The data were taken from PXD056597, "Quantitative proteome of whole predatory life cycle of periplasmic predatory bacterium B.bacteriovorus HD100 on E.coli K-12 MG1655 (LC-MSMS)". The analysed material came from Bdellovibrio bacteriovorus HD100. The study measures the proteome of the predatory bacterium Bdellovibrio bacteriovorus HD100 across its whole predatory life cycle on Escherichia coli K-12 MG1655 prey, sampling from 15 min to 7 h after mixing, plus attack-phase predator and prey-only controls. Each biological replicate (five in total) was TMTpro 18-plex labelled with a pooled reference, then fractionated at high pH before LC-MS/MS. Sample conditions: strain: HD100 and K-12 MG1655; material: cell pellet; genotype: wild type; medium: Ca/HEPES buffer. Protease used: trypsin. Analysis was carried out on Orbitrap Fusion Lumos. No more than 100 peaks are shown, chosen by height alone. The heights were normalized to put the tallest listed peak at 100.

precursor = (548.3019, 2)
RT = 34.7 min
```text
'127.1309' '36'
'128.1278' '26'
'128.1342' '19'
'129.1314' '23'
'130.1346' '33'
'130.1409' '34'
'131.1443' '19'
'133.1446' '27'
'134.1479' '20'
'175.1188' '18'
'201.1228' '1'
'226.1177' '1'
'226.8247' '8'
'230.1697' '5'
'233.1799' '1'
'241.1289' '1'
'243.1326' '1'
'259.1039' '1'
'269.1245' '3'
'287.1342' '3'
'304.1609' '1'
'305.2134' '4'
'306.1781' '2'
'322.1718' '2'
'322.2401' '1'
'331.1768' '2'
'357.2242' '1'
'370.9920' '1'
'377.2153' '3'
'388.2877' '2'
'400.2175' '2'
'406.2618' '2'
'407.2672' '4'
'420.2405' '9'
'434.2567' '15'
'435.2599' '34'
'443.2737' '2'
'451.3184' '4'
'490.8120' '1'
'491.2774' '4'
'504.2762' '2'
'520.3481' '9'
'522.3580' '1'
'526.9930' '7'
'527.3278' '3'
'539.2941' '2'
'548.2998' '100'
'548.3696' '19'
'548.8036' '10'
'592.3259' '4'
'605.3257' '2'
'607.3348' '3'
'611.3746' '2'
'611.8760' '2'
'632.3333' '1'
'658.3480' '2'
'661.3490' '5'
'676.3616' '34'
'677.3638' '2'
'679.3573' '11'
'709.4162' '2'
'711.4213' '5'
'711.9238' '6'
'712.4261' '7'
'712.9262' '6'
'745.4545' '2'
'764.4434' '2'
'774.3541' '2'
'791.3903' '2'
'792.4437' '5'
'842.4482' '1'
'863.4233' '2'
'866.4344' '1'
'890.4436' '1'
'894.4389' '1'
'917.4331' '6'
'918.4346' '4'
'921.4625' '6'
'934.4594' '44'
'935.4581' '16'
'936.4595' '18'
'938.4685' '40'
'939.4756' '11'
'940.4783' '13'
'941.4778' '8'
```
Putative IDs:
#1 [+304.2071]-DATSLER, probability 0.99
Mods: a TMTpro tag on the N-terminus | Calculated monoisotopic mass: 1094.5892 Da | Mass error: +0.0 ppm | Bond coverage: 6 of 6 | Measured neutral mass: 1094.589 Da | Residues the ladder does not order: none
Assignments: 127.13 reporter ion | 128.13 reporter ion | 128.13 reporter ion | 129.13 reporter ion | 130.13 reporter ion | 130.14 reporter ion | 131.14 reporter ion | 133.14 reporter ion | 134.15 reporter ion | 175.12 y1 | 287.13 y2-NH3 | 304.16 y2 | 305.21 whole tag | 400.22 y3-NH3 | 420.24 b1 | 491.28 b2 | 504.28 y4 | 539.29 p-H2O^2 | 548.30 p^2 | 548.80 p^2 iso1 | 592.33 b3 | 605.33 y5 | 658.35 y6-H2O | 661.35 b4-H2O | 676.36 y6 | 677.36 y6 iso1 | 679.36 b4 | 764.44 a5 | 792.44 b5